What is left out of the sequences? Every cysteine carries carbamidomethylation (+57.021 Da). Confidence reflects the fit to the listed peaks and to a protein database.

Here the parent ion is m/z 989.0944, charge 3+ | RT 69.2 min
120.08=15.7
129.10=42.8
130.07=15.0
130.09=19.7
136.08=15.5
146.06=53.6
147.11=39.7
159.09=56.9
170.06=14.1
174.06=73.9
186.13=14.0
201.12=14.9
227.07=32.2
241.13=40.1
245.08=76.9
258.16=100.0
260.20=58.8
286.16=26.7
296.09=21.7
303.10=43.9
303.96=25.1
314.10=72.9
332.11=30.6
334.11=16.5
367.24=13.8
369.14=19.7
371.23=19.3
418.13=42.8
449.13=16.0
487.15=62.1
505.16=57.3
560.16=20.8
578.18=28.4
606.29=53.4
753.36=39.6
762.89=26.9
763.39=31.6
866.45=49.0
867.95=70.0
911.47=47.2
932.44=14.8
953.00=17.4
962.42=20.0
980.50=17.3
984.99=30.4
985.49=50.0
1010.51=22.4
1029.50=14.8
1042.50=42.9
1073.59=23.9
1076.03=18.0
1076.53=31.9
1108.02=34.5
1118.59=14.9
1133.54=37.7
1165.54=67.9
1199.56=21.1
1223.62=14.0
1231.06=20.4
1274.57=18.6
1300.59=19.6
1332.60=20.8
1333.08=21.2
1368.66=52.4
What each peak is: 147.11 (y1 +K); 260.20 (y2 +L); 606.29 (y5 +GCE); 753.36 (y6 +F); 866.45 (y7 +L); 1029.50 (y8 +Y); 1368.66 (y11 +PQN); 762.89 (y12²⁺ +R); 867.95 (y14²⁺ +PL); 911.47 (y15²⁺ +S); 984.99 (y16²⁺ +M[Oxidation]); 1042.50 (y17²⁺ +D); 1108.02 (y18²⁺ +M); 1165.54 (y19²⁺ +D); 1231.06 (y20²⁺ +M); 1274.57 (y21²⁺ +S); 174.06 (b1 +[Acetyl]-M); 303.10 (b2 +E); 418.13 (b3 +D); 505.16 (b4 +S); 129.10 (y1-H2O); 130.09 (y1-NH3); 371.23 (y3-H2O); 1010.51 (y17-CH4SO²⁺); 1076.03 (y18-CH4SO²⁺); 487.15 (b4-H2O); 146.06 (a1); 227.07 (internal ED-H2O); 245.08 (internal ED); 314.10 (internal EDS-H2O); 332.11 (internal EDS); 334.11 (internal DSM); 449.13 (internal DSMD); 120.08 (imm. F); 136.08 (imm. Y); 763.39 (y12²⁺ iso1); 1076.53 (y18-CH4SO²⁺ iso1)
Putative peptide: [Acetyl]-MEDSMDMDM[Oxidation]SPLRPQNYLFGCELK
Reliability: 98%
Modified residues: acetylation on the N-terminus and oxidation on M9
Elemental formula: C124H193N31O43S5
Theoretical neutral mass: 2964.2472 Da
Precursor error: +4.8 ppm
Intensity explained: 68%
Bonds covered: 18 of 23
Protein: Nucleophosmin (NPM1, P06748)
Residues: 1-24
Stretches of unproven order: P11-L12, P14-N16, G20-E22

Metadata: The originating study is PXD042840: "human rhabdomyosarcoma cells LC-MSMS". The sample derives from Homo sapiens. Recorded for this sample: run type: blank. The peptides come from proteins digested with trypsin. Fragment spectra were generated by HCD and measured on Q Exactive HF.